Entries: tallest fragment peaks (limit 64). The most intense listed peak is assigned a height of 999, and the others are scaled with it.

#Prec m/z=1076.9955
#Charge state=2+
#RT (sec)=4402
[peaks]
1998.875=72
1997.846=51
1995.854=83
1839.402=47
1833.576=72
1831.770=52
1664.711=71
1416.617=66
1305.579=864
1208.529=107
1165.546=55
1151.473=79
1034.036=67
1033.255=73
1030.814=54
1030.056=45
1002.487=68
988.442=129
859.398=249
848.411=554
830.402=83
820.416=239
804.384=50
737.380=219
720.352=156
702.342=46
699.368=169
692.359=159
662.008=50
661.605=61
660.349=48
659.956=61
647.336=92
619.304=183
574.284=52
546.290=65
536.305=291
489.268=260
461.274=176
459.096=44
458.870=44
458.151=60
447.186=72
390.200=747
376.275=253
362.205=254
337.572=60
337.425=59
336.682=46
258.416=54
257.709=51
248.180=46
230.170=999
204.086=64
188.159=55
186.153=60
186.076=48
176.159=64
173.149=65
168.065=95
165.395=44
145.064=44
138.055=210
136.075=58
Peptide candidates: no confident match

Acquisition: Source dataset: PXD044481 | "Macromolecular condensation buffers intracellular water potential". Taxon: Mus musculus. Enzyme: trypsin. Recorded with HCD fragmentation (instrument: Q Exactive).